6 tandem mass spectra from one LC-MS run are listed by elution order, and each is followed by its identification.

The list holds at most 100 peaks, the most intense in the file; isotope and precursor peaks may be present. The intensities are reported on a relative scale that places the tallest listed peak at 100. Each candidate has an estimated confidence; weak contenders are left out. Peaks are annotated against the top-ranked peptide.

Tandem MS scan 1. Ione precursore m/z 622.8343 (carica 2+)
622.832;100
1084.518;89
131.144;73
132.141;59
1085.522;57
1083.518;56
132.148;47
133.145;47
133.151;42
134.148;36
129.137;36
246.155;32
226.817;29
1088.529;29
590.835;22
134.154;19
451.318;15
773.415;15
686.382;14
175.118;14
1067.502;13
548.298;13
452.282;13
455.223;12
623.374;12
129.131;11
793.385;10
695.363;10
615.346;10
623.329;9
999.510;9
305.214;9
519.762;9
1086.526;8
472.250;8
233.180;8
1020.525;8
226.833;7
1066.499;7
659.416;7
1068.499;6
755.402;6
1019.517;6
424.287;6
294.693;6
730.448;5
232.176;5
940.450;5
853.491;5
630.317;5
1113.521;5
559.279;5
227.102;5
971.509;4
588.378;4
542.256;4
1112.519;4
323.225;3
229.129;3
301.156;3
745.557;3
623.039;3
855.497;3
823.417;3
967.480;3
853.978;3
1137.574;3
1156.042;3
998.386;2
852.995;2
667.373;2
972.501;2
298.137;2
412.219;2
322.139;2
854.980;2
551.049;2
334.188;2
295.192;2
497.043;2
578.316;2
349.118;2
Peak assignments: 175.118 [y1+ +R] | 246.155 [y2+ +A] | 472.250 [y4+ +PE] | 559.279 [y5+ +S] | 630.317 [y6+ +A] | 793.385 [y7+ +Y] | 452.282 [b1+ +(tmtpro)-F] | 615.346 [b2+ +Y] | 686.382 [b3+ +A] | 773.415 [b4+ +S] | 999.510 [b6+ +PE] | 229.129 [y2-NH3+] | 455.223 [y4-NH3+] | 542.256 [y5-NH3+] | 755.402 [b4-H2O+] | 424.287 [a1+] | 971.509 [a6+] | 622.832 [p++] | 298.137 [int(PEA)] | 322.139 [int(YAS)] | 305.214 [tag ion] | 129.131 [tag reporter] | 129.137 [tag reporter] | 131.144 [tag reporter] | 132.141 [tag reporter] | 132.148 [tag reporter] | 133.145 [tag reporter] | 133.151 [tag reporter] | 134.148 [tag reporter] | 134.154 [tag reporter] | 623.329 [p++ isotope]
Plausible peptides:
1. (tmtpro)-FYASPEAR, very high, 99%

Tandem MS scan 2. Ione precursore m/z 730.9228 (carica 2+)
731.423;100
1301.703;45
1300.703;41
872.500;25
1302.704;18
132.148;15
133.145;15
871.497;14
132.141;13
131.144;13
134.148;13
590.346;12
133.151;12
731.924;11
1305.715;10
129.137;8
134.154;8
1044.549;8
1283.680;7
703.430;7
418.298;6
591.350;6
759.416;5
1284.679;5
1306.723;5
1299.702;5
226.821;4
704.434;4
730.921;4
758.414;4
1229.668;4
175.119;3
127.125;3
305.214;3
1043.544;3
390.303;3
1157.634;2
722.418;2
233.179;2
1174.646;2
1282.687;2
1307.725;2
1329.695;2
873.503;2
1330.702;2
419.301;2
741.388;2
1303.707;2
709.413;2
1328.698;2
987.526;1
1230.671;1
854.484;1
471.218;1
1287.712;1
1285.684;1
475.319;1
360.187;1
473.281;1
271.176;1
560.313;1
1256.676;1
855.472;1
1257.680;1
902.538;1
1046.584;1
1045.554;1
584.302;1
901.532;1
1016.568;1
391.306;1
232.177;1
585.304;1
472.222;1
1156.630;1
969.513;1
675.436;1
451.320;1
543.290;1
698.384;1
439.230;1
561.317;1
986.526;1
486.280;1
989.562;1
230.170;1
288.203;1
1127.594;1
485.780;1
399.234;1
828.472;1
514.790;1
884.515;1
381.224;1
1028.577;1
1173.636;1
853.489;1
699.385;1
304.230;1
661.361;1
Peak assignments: 175.119 [y1+ +R] | 288.203 [y2+ +I] | 473.281 [y4+ +GQ] | 560.313 [y5+ +S] | 661.361 [y6+ +T] | 758.414 [y7+ +P] | 871.497 [y8+ +L] | 986.526 [y9+ +D] | 1043.544 [y10+ +G] | 418.298 [b1+ +(tmtpro)-L] | 475.319 [b2+ +G] | 590.346 [b3+ +D] | 703.430 [b4+ +L] | 901.532 [b6+ +PT] | 1173.636 [b9+ +SGQ] | 271.176 [y2-NH3+] | 399.234 [y3-NH3+] | 543.290 [y5-NH3+] | 741.388 [y7-NH3+] | 853.489 [y8-H2O+] | 390.303 [a1+] | 675.436 [a4+] | 730.921 [p++] | 471.218 [int(PTSGQ)] | 584.302 [int(PTSGQI)] | 305.214 [tag ion] | 127.125 [tag reporter] | 129.137 [tag reporter] | 131.144 [tag reporter] | 132.141 [tag reporter] | 132.148 [tag reporter] | 133.145 [tag reporter] | 133.151 [tag reporter] | 134.148 [tag reporter] | 134.154 [tag reporter] | 391.306 [a1+ isotope] | 419.301 [b1+ isotope] | 472.222 [int(PTSGQ) isotope] | 561.317 [y5+ isotope] | 591.350 [b3+ isotope] | 704.434 [b4+ isotope] | 902.538 [b6+ isotope]
Plausible peptides:
1. (tmtpro)-LGDLPTSGQIR, very high, 99%

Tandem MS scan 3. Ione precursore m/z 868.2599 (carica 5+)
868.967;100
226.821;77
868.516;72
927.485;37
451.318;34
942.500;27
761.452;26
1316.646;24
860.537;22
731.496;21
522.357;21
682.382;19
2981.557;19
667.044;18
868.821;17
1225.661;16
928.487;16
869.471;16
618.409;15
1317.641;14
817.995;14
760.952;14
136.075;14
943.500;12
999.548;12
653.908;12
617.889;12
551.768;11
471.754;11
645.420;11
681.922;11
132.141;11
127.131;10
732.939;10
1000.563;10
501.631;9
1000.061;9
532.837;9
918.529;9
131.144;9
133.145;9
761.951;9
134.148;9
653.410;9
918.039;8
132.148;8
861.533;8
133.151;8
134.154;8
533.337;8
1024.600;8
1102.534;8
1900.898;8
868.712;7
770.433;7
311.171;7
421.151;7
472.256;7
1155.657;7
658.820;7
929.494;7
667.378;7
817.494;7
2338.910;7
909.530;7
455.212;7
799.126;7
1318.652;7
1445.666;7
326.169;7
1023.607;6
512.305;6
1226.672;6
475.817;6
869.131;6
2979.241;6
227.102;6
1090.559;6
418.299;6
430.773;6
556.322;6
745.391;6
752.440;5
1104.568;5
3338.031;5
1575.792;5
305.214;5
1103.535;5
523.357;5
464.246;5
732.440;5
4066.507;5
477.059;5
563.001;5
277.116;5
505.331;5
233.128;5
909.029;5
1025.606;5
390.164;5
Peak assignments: 927.485 [y8+] | 464.246 [y8++] | 1090.559 [y9+ +Y] | 1316.646 [y11+ +PE] | 658.820 [y11++] | 475.817 [b4++] | 532.837 [b5++ +N] | 617.889 [b7++ +VA] | 653.410 [b8++ +A] | 681.922 [b9++ +G] | 732.440 [b10++ +T] | 760.952 [b11++ +G] | 817.494 [b12++ +I] | 918.039 [b14++ +SN] | 999.548 [b15++ +Y] | 752.440 [b11-NH3++] | 909.029 [b14-H2O++] | 909.530 [b14-NH3++] | 326.169 [int(PVE)] | 390.164 [int(PEY)] | 455.212 [int(PVEE)] | 136.075 [imm. Y] | 305.214 [tag ion] | 127.131 [tag reporter] | 131.144 [tag reporter] | 132.141 [tag reporter] | 132.148 [tag reporter] | 133.145 [tag reporter] | 133.151 [tag reporter] | 134.148 [tag reporter] | 134.154 [tag reporter] | 533.337 [b5++ isotope] | 653.908 [b8++ isotope] | 761.452 [b11++ isotope] | 761.951 [b11++ 2nd isotope] | 928.487 [y8+ isotope] | 929.494 [y8+ 2nd isotope] | 1317.641 [y11+ isotope] | 1318.652 [y11+ 2nd isotope]
Plausible peptides:
1. (tmtpro)-K(tmtpro)GGVNVAAGTGISNYINTIPVEEQPEYPGNLELER, high, 90%

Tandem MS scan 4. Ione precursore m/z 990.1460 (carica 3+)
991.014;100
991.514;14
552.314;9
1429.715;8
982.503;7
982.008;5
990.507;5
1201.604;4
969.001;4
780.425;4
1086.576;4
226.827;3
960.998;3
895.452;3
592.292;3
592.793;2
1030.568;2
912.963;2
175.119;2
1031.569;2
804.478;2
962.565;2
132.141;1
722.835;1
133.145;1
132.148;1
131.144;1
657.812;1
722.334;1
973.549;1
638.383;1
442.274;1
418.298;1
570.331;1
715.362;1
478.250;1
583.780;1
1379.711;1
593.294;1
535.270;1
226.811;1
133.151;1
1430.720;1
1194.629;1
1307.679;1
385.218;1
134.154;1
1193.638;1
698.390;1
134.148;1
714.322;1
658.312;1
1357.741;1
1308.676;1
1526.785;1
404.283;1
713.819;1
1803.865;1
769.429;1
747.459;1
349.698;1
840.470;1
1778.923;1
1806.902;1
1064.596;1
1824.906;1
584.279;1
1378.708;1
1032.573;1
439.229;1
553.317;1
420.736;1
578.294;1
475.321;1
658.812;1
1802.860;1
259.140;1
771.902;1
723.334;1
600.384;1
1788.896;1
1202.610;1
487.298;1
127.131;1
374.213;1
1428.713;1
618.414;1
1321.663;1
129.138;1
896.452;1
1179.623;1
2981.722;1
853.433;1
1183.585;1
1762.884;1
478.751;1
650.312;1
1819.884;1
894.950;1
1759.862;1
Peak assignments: 175.119 [y1+ +R] | 374.213 [y3+ +QA] | 487.298 [y4+ +L] | 600.384 [y5+ +L] | 973.549 [y8+ +PFE] | 1030.568 [y9+ +G] | 1193.638 [y10+ +Y] | 1307.679 [y11+ +N] | 1378.708 [y12+ +A] | 442.274 [b1+ +(tmtpro)-H] | 570.331 [b2+ +Q] | 698.390 [b3+ +Q] | 349.698 [b3++] | 769.429 [b4+ +A] | 385.218 [b4++] | 840.470 [b5+ +A] | 420.736 [b5++] | 478.250 [b6++ +D] | 535.270 [b7++ +N] | 1183.585 [b8+ +N] | 592.292 [b8++] | 657.812 [b9++ +M] | 722.334 [b10++ +E] | 583.780 [b8-NH3++] | 713.819 [b10-NH3++] | 127.131 [tag reporter] | 129.138 [tag reporter] | 131.144 [tag reporter] | 132.141 [tag reporter] | 132.148 [tag reporter] | 133.145 [tag reporter] | 133.151 [tag reporter] | 134.148 [tag reporter] | 134.154 [tag reporter] | 478.751 [b6++ isotope] | 584.279 [b8-NH3++ isotope] | 592.793 [b8++ isotope] | 593.294 [b8++ 2nd isotope] | 658.312 [b9++ isotope] | 658.812 [b9++ 2nd isotope] | 714.322 [b10-NH3++ isotope] | 722.835 [b10++ isotope] | 723.334 [b10++ 2nd isotope] | 1031.569 [y9+ isotope] | 1032.573 [y9+ 2nd isotope] | 1308.676 [y11+ isotope]
Plausible peptides:
1. (tmtpro)-HQQAADNNMEFANYGPFELLQAR, very high, 99%

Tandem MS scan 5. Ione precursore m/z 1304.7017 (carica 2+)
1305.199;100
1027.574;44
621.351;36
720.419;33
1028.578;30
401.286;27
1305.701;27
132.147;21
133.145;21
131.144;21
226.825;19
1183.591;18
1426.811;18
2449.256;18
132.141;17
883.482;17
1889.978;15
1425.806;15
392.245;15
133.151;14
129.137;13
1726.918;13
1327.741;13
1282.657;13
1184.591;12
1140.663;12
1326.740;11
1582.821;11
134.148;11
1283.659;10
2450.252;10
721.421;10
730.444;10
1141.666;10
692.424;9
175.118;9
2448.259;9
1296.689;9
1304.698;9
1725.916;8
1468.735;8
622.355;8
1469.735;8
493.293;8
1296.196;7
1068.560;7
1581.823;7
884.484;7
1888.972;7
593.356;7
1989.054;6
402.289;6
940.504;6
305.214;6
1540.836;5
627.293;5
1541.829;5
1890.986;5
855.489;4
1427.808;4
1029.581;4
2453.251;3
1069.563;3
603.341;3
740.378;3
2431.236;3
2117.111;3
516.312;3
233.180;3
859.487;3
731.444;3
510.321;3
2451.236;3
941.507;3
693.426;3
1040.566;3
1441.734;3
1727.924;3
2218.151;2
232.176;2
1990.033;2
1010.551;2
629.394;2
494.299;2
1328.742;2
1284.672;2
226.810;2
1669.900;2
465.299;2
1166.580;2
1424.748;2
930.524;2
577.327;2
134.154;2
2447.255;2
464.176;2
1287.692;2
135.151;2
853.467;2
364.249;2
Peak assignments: 175.118 [y1+ +R] | 401.286 [y3+ +LI] | 516.312 [y4+ +D] | 629.394 [y5+ +L] | 730.444 [y6+ +T] | 859.487 [y7+ +E] | 930.524 [y8+ +A] | 1027.574 [y9+ +P] | 1140.663 [y10+ +L] | 1326.740 [y11+ +W] | 1425.806 [y12+ +V] | 1540.836 [y13+ +D] | 1725.916 [y15+ +GQ] | 1888.972 [y16+ +Y] | 392.245 [b1+ +(tmtpro)-S] | 493.293 [b2+ +T] | 621.351 [b3+ +Q] | 720.419 [b4+ +V] | 883.482 [b5+ +Y] | 940.504 [b6+ +G] | 1068.560 [b7+ +Q] | 1183.591 [b8+ +D] | 1282.657 [b9+ +V] | 1468.735 [b10+ +W] | 1581.823 [b11+ +L] | 1010.551 [y9-NH3+] | 603.341 [b3-H2O+] | 364.249 [a1+] | 465.299 [a2+] | 593.356 [a3+] | 692.424 [a4+] | 855.489 [a5+] | 1040.566 [a7+] | 1296.196 [p-NH3++] | 1304.698 [p++] | 464.176 [int(YGQD)] | 627.293 [int(PAETLD)] | 305.214 [tag ion] | 129.137 [tag reporter] | 131.144 [tag reporter] | 132.141 [tag reporter] | 132.147 [tag reporter] | 133.145 [tag reporter] | 133.151 [tag reporter] | 134.148 [tag reporter] | 134.154 [tag reporter] | 135.151 [tag reporter] | 402.289 [y3+ isotope] | 494.299 [b2+ isotope] | 622.355 [b3+ isotope] | 693.426 [a4+ isotope] | 721.421 [b4+ isotope] | 731.444 [y6+ isotope] | 884.484 [b5+ isotope] | 941.507 [b6+ isotope] | 1028.578 [y9+ isotope] | 1029.581 [y9+ 2nd isotope] | 1069.563 [b7+ isotope] | 1141.666 [y10+ isotope] | 1184.591 [b8+ isotope] | 1283.659 [b9+ isotope] | 1284.672 [b9+ 2nd isotope] | 1296.689 [p-NH3++ isotope] | 1327.741 [y11+ isotope] | 1328.742 [y11+ 2nd isotope] | 1426.811 [y12+ isotope] | 1427.808 [y12+ 2nd isotope] | 1469.735 [b10+ isotope] | 1541.829 [y13+ isotope] | 1582.821 [b11+ isotope] | 1726.918 [y15+ isotope] | 1727.924 [y15+ 2nd isotope]
Plausible peptides:
1. (tmtpro)-STQVYGQDVWLPAETLDLIR, very high, 99%

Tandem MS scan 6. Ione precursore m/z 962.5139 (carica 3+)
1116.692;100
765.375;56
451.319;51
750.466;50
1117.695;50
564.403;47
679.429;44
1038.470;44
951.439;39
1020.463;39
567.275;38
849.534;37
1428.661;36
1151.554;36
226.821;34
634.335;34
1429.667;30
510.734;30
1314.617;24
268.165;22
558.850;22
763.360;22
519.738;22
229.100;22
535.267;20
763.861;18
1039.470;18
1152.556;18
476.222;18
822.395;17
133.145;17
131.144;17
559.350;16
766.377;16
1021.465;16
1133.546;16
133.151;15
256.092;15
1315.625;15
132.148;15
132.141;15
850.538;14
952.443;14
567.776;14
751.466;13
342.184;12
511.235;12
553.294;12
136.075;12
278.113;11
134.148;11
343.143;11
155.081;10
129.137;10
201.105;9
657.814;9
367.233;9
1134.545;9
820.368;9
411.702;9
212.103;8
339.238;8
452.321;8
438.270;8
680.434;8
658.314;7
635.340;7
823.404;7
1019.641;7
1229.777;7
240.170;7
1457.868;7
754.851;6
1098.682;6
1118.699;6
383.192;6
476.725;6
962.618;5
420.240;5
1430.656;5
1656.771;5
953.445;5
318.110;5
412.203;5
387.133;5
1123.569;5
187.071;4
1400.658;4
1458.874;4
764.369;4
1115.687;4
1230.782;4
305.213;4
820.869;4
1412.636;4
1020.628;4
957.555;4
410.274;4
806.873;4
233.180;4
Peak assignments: 451.319 [y1+ +K(tmtpro)] | 564.403 [y2+ +L] | 679.429 [y3+ +D] | 750.466 [y4+ +A] | 849.534 [y5+ +V] | 1019.641 [y7+ +GI] | 1116.692 [y8+ +P] | 558.850 [y8++] | 1229.777 [y9+ +L] | 1457.868 [y11+ +PM] | 420.240 [b1+ +(tmtpro)-D] | 535.267 [b2+ +D] | 634.335 [b3+ +V] | 765.375 [b4+ +M] | 822.395 [b5+ +G] | 951.439 [b6+ +E] | 1038.470 [b7+ +S] | 1151.554 [b8+ +L] | 1314.617 [b9+ +Y] | 1428.661 [b10+ +N] | 1098.682 [y8-H2O+] | 1020.463 [b7-H2O+] | 1133.546 [b8-H2O+] | 1400.658 [a10+] | 155.081 [int(PG)] | 187.071 [int(GE)] | 201.105 [int(PM-CO)] | 212.103 [int(NP)] | 229.100 [int(PM)] | 268.165 [int(LPG)] | 278.113 [int(YN)] | 318.110 [int(MGE)] | 342.184 [int(PML)] | 343.143 [int(NPM)] | 367.233 [int(PGIV)] | 438.270 [int(PGIVA)] | 553.294 [int(PGIVAD)] | 136.075 [imm. Y] | 305.213 [tag ion] | 129.137 [tag reporter] | 131.144 [tag reporter] | 132.141 [tag reporter] | 132.148 [tag reporter] | 133.145 [tag reporter] | 133.151 [tag reporter] | 134.148 [tag reporter] | 452.321 [y1+ isotope] | 559.350 [y8++ isotope] | 635.340 [b3+ isotope] | 680.434 [y3+ isotope] | 751.466 [y4+ isotope] | 766.377 [b4+ isotope] | 823.404 [b5+ isotope] | 850.538 [y5+ isotope] | 952.443 [b6+ isotope] | 953.445 [b6+ 2nd isotope] | 1021.465 [b7-H2O+ isotope] | 1039.470 [b7+ isotope] | 1117.695 [y8+ isotope] | 1118.699 [y8+ 2nd isotope] | 1134.545 [b8-H2O+ isotope] | 1152.556 [b8+ isotope] | 1230.782 [y9+ isotope] | 1315.625 [b9+ isotope] | 1429.667 [b10+ isotope] | 1458.874 [y11+ isotope]
Plausible peptides:
1. (tmtpro)-DDVMGESLYNPMLPGIVADLK(tmtpro), very high, 99%

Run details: Proteolytic enzyme: trypsin. The instrument in this experiment was Orbitrap Fusion Lumos.